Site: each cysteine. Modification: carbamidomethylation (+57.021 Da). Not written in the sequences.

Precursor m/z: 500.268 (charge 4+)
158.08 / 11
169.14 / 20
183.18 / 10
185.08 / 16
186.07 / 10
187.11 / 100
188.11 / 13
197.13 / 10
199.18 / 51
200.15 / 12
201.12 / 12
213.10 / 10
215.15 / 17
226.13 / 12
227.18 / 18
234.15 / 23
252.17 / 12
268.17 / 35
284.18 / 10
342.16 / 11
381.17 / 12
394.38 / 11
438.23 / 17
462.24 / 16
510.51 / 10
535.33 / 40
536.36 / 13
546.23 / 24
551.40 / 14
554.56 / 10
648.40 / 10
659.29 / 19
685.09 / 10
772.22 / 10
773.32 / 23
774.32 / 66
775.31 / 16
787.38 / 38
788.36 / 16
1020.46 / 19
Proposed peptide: no confident match
Precursor neutral mass: 1997.043 Da

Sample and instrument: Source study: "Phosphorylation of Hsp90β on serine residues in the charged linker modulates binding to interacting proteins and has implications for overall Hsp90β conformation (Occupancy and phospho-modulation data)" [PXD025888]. Source organism: Homo sapiens. What were the spectra measured on? Orbitrap Fusion. The fragment scans are low resolution (about ±0.5 m/z).